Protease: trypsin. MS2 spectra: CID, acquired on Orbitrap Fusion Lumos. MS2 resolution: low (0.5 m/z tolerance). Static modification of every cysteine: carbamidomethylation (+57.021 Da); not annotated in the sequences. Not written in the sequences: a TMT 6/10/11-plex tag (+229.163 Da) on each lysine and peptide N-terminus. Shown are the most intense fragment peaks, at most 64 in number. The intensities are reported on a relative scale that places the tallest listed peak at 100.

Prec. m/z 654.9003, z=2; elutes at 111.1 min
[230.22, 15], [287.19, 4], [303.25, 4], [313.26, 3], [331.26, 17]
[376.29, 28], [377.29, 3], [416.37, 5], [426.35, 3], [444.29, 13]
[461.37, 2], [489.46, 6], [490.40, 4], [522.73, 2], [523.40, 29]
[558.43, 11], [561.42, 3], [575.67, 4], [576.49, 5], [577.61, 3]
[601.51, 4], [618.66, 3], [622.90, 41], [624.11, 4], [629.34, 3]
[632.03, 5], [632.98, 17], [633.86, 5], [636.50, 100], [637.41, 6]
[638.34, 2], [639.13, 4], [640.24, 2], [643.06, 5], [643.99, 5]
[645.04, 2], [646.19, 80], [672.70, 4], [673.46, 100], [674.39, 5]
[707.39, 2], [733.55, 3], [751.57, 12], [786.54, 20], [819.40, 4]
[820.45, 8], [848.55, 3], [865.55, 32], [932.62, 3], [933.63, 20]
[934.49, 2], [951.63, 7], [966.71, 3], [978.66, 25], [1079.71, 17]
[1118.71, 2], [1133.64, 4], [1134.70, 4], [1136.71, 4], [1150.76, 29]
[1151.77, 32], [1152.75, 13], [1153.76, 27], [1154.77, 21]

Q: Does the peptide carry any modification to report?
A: Nope.

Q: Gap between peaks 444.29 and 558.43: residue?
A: For a gap of 114.14, the match is asparagine (N), with residue mass 114.04.

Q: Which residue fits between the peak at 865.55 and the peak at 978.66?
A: Taking the difference yields 113.11, in agreement with leucine or isoleucine (L/I), residue mass 113.08.

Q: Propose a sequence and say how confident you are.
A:
- TINDIFK (99%)

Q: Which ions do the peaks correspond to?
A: 523.40 (y2) | 636.50 (y3) | 751.57 (y4) | 865.55 (y5) | 978.66 (y6) | 331.26 (b1) | 444.29 (b2) | 558.43 (b3) | 673.46 (b4) | 786.54 (b5) | 933.63 (b6) | 733.55 (y4-18) | 848.55 (y5-17) | 426.35 (b2-18) | 303.25 (a1) | 416.37 (a2) | 376.29 (y1 or y4(2+)) | 646.19 (prec-18(2+)) | 637.41 (y3 iso1) | 674.39 (b4 iso1) | 934.49 (b6 iso1)